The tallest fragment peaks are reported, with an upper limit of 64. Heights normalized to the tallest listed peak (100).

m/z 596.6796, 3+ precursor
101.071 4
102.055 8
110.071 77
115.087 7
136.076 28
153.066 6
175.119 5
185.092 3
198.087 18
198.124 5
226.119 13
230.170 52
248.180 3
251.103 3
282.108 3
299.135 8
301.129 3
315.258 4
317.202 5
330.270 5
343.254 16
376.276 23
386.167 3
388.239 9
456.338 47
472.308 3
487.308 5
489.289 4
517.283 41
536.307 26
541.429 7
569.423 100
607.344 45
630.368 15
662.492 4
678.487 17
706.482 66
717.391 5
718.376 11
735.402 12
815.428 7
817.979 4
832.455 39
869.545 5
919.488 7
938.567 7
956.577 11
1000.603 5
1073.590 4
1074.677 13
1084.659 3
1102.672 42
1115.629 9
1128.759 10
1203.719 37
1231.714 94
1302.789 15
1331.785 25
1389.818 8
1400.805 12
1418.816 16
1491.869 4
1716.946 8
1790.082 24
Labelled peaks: 569.423: b3, 110.071: imm(H), 706.482: b4, 230.170: tag ion, 456.338: b2, 607.344: y3, 832.455: y5, 136.076: imm(Y), 536.307: y2, 376.276: y1, 678.487: a4, 343.254: b1, 226.119: int. PQ, 735.402: y4, 956.577: b6, 718.376: y4-NH3, 919.488: y6, 815.428: y5-NH3, 541.429: a3, 938.567: b6-H2O, 869.545: b5, 198.124: int. PQ-CO, 717.391: y4-H2O, 315.258: a1, 101.071: imm(Q), 185.092: int. SP, 301.129: int. HY, 251.103: int. YS
Proposed peptide: [TMT6plex]-LLLHYSPQAC[Carbamidomethyl]K[TMT6plex], probability 99%
Modified residues: a TMT 6/10/11-plex tag on the N-terminus, carbamidomethylation on C10 and a TMT 6/10/11-plex tag on K11
Theoretical neutral mass: 1787.0170 Da
Bonds covered: 10 of 10
Protein: Neurobeachin-like protein 2 (NBEAL2, Q6ZNJ1)
Position in protein: 845-855
Precursor neutral mass: 1787.017 Da
Residues the ladder does not order: none

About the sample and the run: Organism of origin: Homo sapiens. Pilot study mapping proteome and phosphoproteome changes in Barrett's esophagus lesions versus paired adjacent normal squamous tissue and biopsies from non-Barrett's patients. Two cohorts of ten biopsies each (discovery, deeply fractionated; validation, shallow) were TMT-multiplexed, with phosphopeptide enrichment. Sample details: material: esophageal biopsy; multiplexed: Barrett's esophagus, paired adjacent normal and non-Barrett's control biopsies. The digesting enzyme was trypsin. Note that the instrument was Q Exactive HF-X. Fragments with a clear isotope pattern were recalculated as singly charged ions.